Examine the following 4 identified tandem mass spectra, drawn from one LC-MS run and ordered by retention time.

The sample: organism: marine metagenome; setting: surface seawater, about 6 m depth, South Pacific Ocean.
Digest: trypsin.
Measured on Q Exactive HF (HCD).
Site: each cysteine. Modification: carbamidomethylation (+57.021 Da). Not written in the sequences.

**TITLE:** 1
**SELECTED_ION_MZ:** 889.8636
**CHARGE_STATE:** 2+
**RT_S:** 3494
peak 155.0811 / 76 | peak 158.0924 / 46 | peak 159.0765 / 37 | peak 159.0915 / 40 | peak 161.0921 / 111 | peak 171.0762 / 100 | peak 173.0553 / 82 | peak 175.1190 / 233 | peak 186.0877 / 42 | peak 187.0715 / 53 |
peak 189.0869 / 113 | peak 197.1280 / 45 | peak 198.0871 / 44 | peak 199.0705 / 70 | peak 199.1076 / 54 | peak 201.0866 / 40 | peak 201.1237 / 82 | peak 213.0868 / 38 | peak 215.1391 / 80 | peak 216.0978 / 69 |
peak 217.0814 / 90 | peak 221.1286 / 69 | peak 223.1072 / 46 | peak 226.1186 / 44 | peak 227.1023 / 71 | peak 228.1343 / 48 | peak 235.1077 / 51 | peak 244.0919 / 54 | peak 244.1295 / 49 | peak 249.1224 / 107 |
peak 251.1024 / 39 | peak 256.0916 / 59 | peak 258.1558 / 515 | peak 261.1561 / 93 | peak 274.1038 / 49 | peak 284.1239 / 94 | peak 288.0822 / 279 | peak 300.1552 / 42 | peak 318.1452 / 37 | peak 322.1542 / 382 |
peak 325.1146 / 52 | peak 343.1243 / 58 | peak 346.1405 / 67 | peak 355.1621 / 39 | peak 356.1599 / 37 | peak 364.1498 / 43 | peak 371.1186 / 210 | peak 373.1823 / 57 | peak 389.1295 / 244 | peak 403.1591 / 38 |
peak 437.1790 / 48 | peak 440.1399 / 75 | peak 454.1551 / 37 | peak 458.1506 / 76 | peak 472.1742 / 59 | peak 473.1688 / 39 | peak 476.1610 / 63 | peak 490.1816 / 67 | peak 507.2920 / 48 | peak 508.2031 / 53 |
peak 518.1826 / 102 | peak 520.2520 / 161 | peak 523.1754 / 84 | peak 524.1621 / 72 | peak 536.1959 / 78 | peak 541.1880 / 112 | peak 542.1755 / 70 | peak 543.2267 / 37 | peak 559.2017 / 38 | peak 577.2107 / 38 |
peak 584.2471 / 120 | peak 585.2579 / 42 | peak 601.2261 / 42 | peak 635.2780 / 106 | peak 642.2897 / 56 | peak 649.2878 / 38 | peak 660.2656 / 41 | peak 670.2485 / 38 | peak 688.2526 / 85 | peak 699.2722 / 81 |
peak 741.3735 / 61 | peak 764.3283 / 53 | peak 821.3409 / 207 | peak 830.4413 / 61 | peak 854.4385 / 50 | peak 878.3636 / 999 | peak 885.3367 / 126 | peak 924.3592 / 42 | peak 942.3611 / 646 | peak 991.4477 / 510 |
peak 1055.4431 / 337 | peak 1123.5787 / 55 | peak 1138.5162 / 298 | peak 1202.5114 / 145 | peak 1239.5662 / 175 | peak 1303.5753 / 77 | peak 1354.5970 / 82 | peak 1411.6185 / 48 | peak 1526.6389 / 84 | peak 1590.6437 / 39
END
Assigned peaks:
158.0924: y1-NH3+
161.0921: a2+
171.0762: b2-H2O+
175.1190: y1+
189.0869: b2+
228.1343: internal LGG
244.0919: internal GGE
256.0916: internal TN[+0.9840]G-H2O
258.1558: y2-CH4SO+
274.1038: internal TN[+0.9840]G
288.0822: internal N[+0.9840]GD
322.1542: y2+
343.1243: b4-H2O+
346.1405: internal DTF-H2O
364.1498: internal DTF
373.1823: y3-CH4SO+
389.1295: internal TN[+0.9840]GD
437.1790: y3+
458.1506: b5-H2O+
476.1610: b5+
520.2520: y4-CH4SO+
559.2017: b6-H2O+
577.2107: b6+
584.2471: y4+
635.2780: y5-CH4SO+
699.2722: y5+
821.3409: y7-CH4SO+
878.3636: y8-CH4SO+
885.3367: y7+
924.3592: y8-H2O+
942.3611: y8+
991.4477: y9-CH4SO+
1055.4431: y9+
1138.5162: y10-CH4SO+
1202.5114: y10+
1239.5662: y11-CH4SO+
1303.5753: y11+
1354.5970: y12-CH4SO+
1411.6185: y13-CH4SO+
1526.6389: y14-CH4SO+
1590.6437: y14+
Plausible peptides:
- STN[+0.9840]GDTFLGGEDFDM[+15.9949]R | 0.98
Modified residues: deamidation on N3 and oxidation on M15; Intensity explained: 66%

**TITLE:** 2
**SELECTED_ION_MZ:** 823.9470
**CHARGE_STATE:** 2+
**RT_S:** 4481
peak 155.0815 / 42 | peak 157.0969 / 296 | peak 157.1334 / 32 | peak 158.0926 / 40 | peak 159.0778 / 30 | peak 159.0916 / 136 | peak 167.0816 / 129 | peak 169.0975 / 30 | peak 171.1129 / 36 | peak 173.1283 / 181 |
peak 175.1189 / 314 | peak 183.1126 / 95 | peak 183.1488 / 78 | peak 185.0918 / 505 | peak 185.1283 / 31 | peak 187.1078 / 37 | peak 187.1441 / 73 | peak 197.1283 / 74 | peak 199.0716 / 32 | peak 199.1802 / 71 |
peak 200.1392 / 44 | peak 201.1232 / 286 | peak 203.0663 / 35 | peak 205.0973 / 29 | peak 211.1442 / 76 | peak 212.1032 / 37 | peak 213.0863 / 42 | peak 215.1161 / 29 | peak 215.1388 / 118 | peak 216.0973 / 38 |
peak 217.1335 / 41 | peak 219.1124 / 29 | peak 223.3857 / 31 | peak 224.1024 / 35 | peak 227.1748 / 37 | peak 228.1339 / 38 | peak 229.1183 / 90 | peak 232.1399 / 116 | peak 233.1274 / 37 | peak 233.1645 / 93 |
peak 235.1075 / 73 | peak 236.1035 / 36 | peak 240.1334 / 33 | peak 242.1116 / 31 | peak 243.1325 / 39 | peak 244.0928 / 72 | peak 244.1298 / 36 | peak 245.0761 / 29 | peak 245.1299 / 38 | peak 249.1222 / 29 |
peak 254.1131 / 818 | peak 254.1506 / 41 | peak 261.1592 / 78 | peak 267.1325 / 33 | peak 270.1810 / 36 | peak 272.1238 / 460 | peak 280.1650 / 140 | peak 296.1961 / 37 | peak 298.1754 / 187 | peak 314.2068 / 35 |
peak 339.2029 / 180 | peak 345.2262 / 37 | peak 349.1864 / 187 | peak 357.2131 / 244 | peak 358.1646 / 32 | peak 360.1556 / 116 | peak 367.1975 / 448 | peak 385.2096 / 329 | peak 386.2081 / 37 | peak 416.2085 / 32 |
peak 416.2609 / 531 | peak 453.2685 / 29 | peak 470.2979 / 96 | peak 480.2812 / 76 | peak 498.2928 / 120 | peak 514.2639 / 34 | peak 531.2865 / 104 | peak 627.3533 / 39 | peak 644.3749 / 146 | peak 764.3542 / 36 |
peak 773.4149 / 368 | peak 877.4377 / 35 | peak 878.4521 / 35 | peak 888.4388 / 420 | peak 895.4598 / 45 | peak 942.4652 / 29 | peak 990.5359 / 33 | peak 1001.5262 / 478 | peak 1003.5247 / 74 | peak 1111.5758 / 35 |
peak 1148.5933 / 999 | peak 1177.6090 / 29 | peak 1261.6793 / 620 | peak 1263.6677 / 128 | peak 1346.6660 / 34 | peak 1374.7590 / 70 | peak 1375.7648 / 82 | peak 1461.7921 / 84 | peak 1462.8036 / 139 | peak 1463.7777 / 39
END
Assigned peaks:
157.0969: a2+
157.1334: internal AI-CO
158.0926: y1-NH3+
167.0816: b2-H2O+
171.1129: internal IG
173.1283: internal SI-CO
175.1189: y1+
183.1126: internal SI-H2O
185.0918: b2+
185.1283: internal AI
199.1802: internal II-CO
201.1232: internal SI
215.1161: y2-NH3+
215.1388: internal EI-CO
227.1748: internal II
229.1183: internal ID
232.1399: y2+
233.1645: internal IF-CO
243.1325: internal EI
244.1298: a3+
245.0761: internal DE
254.1131: b3-H2O+
261.1592: internal IF
272.1238: b3+
280.1650: internal PSI-H2O
296.1961: internal SII-H2O
298.1754: internal PSI
314.2068: internal SII
345.2262: y3+
357.2131: a4+
367.1975: b4-H2O+
385.2096: b4+
416.2609: y4+
470.2979: a5+
480.2812: b5-H2O+
498.2928: b5+
514.2639: y5-NH3+
531.2865: y5+
627.3533: b6-H2O+
644.3749: y6+
773.4149: y7+
888.4388: y8+
1001.5262: y9+
1148.5933: y10+
1261.6793: y11+
1374.7590: y12+
1375.7648: y12+ 13C
1461.7921: y13+
1462.8036: y13+ 13C
Plausible peptides:
- SPSIIFIDEIDAIGR as its M+1 isotope | 0.99
Modified residues: none; Intensity explained: 79%

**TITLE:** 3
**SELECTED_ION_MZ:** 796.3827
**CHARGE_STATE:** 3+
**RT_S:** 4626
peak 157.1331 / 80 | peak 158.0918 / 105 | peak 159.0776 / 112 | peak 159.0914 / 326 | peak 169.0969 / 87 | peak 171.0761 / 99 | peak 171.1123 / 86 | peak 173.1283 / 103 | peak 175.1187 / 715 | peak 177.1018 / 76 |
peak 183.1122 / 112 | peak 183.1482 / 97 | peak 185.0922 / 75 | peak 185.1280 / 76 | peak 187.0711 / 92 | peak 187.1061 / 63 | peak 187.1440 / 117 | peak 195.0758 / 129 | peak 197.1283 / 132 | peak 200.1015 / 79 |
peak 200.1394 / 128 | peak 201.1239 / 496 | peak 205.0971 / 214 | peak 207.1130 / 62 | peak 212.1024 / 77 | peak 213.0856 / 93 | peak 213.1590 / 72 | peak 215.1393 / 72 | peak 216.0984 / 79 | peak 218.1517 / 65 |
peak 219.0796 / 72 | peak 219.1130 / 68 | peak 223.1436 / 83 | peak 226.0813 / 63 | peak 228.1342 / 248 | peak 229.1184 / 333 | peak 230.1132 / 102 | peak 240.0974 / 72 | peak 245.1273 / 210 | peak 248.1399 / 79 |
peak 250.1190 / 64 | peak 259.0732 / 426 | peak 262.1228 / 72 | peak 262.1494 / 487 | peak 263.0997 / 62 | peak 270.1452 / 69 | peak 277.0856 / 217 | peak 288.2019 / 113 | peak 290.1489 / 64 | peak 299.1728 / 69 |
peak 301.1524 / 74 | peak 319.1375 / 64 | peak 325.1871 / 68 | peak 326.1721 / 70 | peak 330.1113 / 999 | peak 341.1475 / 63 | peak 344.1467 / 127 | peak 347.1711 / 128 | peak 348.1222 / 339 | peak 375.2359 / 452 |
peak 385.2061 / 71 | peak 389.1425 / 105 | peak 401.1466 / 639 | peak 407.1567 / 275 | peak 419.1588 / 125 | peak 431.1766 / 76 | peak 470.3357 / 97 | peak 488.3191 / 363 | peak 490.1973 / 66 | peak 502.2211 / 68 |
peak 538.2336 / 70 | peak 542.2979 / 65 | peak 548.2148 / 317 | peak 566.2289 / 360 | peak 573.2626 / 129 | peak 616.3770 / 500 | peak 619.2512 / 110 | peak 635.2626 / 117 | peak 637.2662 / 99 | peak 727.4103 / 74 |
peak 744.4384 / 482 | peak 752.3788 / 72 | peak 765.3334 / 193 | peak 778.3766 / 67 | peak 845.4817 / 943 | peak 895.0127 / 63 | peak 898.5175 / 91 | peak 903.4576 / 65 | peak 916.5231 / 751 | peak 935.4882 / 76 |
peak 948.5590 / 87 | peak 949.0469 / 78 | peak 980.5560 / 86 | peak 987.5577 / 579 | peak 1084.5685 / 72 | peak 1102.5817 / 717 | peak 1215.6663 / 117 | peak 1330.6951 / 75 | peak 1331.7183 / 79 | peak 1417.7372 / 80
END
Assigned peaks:
158.0918: y1-NH3+
159.0776: internal DA-CO
173.1283: internal LS-CO
175.1187: y1+
177.1018: internal FG-CO
183.1122: internal LS-H2O
187.0711: internal DA
200.1015: internal AQ
201.1239: internal LS
205.0971: internal FG
212.1024: internal TQ-H2O
213.0856: b2-CH4SO+
219.0796: internal M[+15.9949]A
219.1130: internal AF
229.1184: internal DL
230.1132: internal TQ
245.1273: y2-NH3+
259.0732: b2-H2O+
262.1494: y2+
277.0856: b2+
290.1489: internal AAF
301.1524: internal ATQ
330.1113: b3-H2O+
344.1467: internal DLD
347.1711: internal FAQ
348.1222: b3+
375.2359: y3+
401.1466: b4-H2O+
407.1567: internal FGSD
419.1588: b4+
431.1766: internal SDLD
488.3191: y4+
538.2336: a5+
548.2148: b5-H2O+
566.2289: b5+
573.2626: b6-CH4SO+
616.3770: y5+
619.2512: b6-H2O+
637.2662: b6+
727.4103: y6-NH3+
744.4384: y6+
765.3334: b7+
845.4817: y7+
898.5175: y8-H2O+
916.5231: y8+
987.5577: y9+
1084.5685: y10-H2O+
1102.5817: y10+
1215.6663: y11+
1330.6951: y12+
1417.7372: y13+
Plausible peptides:
- EM[+15.9949]AAFAQFGSDLDAATQQLLSR as its M+1 isotope | 0.99
Modified residues: oxidation on M2; Intensity explained: 76%

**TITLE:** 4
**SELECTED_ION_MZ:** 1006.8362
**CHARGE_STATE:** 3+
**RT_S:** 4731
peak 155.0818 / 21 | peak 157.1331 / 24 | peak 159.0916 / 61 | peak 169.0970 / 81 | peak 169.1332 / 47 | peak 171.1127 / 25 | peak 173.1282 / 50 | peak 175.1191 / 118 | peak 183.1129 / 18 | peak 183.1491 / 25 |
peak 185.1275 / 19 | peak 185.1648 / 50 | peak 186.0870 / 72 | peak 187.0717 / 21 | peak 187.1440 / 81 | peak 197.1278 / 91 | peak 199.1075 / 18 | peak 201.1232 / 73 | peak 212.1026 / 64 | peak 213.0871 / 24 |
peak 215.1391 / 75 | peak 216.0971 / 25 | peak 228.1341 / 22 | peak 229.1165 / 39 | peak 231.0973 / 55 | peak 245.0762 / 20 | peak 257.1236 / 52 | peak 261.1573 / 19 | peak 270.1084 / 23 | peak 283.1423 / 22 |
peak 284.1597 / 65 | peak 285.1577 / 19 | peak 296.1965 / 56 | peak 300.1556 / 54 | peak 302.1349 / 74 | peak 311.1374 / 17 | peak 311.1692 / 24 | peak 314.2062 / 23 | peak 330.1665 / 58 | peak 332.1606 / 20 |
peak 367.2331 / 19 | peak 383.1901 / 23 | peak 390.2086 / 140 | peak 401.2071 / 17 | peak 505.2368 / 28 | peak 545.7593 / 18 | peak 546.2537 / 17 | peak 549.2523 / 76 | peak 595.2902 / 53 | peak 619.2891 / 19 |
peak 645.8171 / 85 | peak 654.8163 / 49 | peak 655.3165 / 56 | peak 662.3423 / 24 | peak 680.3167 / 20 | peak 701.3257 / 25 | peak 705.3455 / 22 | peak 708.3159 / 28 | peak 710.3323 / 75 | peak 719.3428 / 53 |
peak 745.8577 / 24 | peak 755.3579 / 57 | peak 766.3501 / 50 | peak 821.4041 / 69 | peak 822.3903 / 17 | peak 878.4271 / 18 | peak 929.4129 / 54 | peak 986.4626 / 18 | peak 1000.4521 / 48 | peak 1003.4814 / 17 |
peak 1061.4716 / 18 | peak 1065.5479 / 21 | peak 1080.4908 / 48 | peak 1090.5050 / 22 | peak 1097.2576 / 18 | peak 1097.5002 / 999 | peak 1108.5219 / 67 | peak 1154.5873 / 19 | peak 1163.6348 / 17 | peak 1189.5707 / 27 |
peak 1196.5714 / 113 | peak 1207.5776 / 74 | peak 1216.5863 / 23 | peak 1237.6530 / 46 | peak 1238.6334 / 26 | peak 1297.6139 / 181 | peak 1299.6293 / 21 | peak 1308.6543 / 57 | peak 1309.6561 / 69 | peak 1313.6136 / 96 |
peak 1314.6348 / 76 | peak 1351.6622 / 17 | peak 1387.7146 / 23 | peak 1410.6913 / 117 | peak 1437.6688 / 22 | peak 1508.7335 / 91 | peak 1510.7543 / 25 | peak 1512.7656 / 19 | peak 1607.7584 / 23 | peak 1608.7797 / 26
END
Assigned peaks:
169.0970: internal PA
169.1332: internal VP-CO
171.1127: internal LG
173.1282: internal TV-CO
175.1191: y1+
183.1129: internal TV-H2O
187.0717: internal GE
187.1440: internal IT-CO
197.1278: internal VP
201.1232: internal TV
213.0871: internal ET-H2O
215.1391: internal IT
216.0971: internal SQ
231.0973: internal ET
245.0762: internal ED
283.1423: internal YF-CO
284.1597: b3-NH3+
296.1965: internal VIT-H2O
300.1556: internal LGE
302.1349: internal TAE
311.1374: internal YF
314.2062: internal VIT
330.1665: internal ETV
332.1606: internal PAY
390.2086: y3+
505.2368: y4+
545.7593: b10-H2O++
546.2537: b10-NH3++
549.2523: y9++
595.2902: b11-H2O++
619.2891: y5+
645.8171: b12-H2O++
654.8163: b12++
655.3165: b12++ 13C
708.3159: b6+
710.3323: b13-H2O++
719.3428: b13++
745.8577: b14-H2O++
766.3501: y6+
821.4041: b7+
878.4271: b8+
929.4129: y7+
1000.4521: y8+
1080.4908: y9-NH3+
1090.5050: b10-H2O+
1097.5002: y9+
1108.5219: b10+
1189.5707: b11-H2O+
1196.5714: y10+
1207.5776: b11+
1297.6139: y11+
1308.6543: b12+
1309.6561: b12+ 13C
1314.6348: b24++
1410.6913: y12+
1437.6688: b13+
1508.7335: b14+
1607.7584: b15+
Plausible peptides:
- KTAEDYLGETVTEAVITVPAYFNDSQR as its M+1 isotope | 0.99
Modified residues: none; Intensity explained: 77%